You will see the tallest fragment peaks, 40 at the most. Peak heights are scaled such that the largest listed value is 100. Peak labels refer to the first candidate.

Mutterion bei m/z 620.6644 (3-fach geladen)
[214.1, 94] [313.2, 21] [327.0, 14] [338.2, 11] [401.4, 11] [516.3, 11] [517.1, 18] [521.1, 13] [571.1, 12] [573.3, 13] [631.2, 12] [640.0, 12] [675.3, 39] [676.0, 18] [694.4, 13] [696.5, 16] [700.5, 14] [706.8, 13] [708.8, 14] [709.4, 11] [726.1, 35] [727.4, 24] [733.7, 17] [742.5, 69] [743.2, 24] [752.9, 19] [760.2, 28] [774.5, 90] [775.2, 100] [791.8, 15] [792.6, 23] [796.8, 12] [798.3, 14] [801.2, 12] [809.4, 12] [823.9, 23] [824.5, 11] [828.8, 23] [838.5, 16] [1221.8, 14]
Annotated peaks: 516.3 -> y4; 760.2 -> y6 +PM(+15.99); 1221.8 -> y10; 640.0 -> y11++ +G; 675.3 -> y12++ +A; 726.1 -> y13++ +T; 774.5 -> y14++ +P; 823.9 -> y15++ +V; 214.1 -> b2 +NV; 313.2 -> b3 +V
Possible identities:
1. NVVPTAGPNHLPM(+15.99)ILDR 99%
Chemical formula: C81H134N24O24S; Calculated mass: 1858.9724 Da; Share of listed intensity explained: 38%; Backbone bonds with an ion: 8 of 16; Cleavage: one end was not made by the enzyme; Residues the ladder does not order: N1-V2, P8-L11, P12-M13, I14-R17

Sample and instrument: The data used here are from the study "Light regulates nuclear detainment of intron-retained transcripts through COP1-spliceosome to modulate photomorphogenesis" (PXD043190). Taxonomy: Arabidopsis thaliana. Experimental condition: genotype: DCS5 overexpression (YFP tag); treatment: immunoprecipitation bait DCS5 (YFP tag). Enzyme: trypsin. The peptide ions were fragmented by HCD; the mass spectrometer was Orbitrap Fusion. The fragment scans are low resolution (about ±0.5 m/z).